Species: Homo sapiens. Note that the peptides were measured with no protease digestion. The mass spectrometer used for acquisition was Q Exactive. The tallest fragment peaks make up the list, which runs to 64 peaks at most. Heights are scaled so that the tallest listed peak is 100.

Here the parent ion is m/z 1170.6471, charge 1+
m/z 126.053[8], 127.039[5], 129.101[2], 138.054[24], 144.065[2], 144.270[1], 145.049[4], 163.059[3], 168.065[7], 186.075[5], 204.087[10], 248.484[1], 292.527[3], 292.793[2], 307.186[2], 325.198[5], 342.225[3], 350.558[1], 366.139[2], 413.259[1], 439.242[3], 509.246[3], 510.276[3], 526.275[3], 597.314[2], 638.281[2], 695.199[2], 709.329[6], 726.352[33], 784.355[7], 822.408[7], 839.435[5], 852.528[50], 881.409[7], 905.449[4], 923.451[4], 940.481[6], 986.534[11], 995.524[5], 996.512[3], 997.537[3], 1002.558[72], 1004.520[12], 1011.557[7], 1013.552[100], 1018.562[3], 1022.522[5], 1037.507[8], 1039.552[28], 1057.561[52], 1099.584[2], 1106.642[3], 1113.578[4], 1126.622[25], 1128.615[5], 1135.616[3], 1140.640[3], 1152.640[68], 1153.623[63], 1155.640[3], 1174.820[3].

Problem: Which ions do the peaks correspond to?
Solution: 1002.56 is y9, 325.20 is b3, 439.24 is b4, 526.28 is b5, 597.31 is b6, 726.35 is b7, 839.44 is b8, 940.48 is b9, 1039.55 is b10, 509.25 is b5-NH3, 709.33 is b7-NH3, 822.41 is b8-NH3, 923.45 is b9-NH3, 1022.52 is b10-NH3, 1011.56 is a10, 1152.64 is parent-H2O, 1153.62 is parent-NH3

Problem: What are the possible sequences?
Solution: APRNSAELTVI
How sure: 99%
Runners-up: -

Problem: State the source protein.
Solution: Mitotic checkpoint serine/threonine-protein kinase BUB1 beta (BUB1B, O60566), residues 784 to 794.